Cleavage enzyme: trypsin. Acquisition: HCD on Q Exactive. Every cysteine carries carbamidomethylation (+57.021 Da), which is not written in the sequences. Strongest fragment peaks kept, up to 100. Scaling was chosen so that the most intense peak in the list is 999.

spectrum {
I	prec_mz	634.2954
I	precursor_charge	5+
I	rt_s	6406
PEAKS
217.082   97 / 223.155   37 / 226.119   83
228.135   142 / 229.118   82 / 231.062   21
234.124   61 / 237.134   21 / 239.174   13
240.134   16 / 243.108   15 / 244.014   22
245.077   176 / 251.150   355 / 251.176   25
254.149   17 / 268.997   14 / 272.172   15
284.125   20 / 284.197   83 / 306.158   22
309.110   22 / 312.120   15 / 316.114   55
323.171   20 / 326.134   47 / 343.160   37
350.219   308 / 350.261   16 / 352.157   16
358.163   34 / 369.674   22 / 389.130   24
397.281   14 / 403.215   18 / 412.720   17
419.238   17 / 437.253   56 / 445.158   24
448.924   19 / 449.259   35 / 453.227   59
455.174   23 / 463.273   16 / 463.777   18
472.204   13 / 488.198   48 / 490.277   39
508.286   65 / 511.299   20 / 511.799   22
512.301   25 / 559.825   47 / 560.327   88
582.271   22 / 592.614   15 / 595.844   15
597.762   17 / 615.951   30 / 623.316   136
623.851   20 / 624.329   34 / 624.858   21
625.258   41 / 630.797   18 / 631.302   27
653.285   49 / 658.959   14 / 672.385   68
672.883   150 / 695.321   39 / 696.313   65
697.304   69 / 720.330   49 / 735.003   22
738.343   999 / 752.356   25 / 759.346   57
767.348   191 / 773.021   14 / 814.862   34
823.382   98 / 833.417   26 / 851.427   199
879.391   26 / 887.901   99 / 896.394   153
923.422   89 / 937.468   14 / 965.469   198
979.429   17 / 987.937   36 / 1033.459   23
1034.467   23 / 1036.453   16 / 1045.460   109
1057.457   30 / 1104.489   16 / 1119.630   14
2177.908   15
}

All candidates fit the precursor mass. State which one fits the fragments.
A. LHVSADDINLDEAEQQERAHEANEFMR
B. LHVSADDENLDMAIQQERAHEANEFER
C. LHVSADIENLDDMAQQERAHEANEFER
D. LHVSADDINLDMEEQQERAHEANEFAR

Answer: A
Matched b and y fragment ions: 30 for A, 8 for B, 8 for C and 15 for D.

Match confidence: 99%
Assignments:
738.343	b7
251.150	b2
350.219	b3
851.427	b8
965.469	b9
767.348	y6
245.077	int DE
896.394	y7
228.135	int IN
623.316	b6
1045.460	y17^2+
887.901	y14^2+
823.382	y13^2+
217.082	int DE-28
923.422	y15^2+
229.118	int DI
697.304	y17^3+
508.286	b5
696.313	y5
453.227	y3
759.346	y12^2+
437.253	b4
316.114	int DEA
720.330	b7-18
490.277	b5-18
695.321	y11^2+
343.160	int DIN
223.155	a2
987.937	y16^2+
358.163	int LDE
814.862	y13-17^2+
615.951	y15^3+
631.302	y10^2+ M+1
879.391	y14-17^2+
833.417	b8-18
445.158	int DEAE
389.130	int SADD
1034.467	y8 M+1
1033.459	y8
369.674	b7^2+
306.158	y2
582.271	y4
735.003	y18^3+
231.062	int DD
237.134	int HV
630.797	y10^2+
419.238	b4-18
979.429	y16-17^2+
1104.489	y9
1036.453	y17-18^2+
773.021	y19^3+
937.468	a9
658.959	y16^3+
472.204	int NLDE